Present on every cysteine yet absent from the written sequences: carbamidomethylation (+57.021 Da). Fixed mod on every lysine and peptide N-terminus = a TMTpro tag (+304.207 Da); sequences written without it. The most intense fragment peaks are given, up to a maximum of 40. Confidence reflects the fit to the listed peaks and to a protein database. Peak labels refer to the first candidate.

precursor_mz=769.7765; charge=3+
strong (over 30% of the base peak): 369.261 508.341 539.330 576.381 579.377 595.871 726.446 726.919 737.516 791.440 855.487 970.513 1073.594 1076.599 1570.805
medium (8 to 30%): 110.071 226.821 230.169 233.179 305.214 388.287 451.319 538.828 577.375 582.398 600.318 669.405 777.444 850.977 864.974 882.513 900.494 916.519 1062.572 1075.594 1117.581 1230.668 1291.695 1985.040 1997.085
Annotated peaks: [(451.319, "y1 +K"), (508.341, "y2 +G"), (579.377, "y3 +A"), (726.446, "y4 +F"), (855.487, "y5 +E"), (970.513, "y6 +D"), (1117.581, "y7 +F"), (1230.668, "y8 +L"), (1570.805, "y11 +PQD"), (737.516, "b1 +K"), (369.261, "b1 2+"), (539.330, "b4 2+ +PQD"), (595.871, "b5 2+ +L"), (669.405, "b6 2+ +F"), (726.919, "b7 2+ +D"), (791.440, "b8 2+ +E"), (864.974, "b9 2+ +F"), (900.494, "b10 2+ +A"), (305.214, "intact tag")]
Hits:
  KPQDLFDEFAGK (almost certain, 99%)
Elemental formula: C88[13C]21H170N18[15N]6O29
Monoisotopic mass: 2306.3092 Da
Precursor error: -0.7 ppm
Matched intensity: 65%
Cleavages seen: 9 of 11
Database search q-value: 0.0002
Measured neutral mass: 2306.308 Da

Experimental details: enzyme=trypsin. MS used: Orbitrap Fusion Lumos.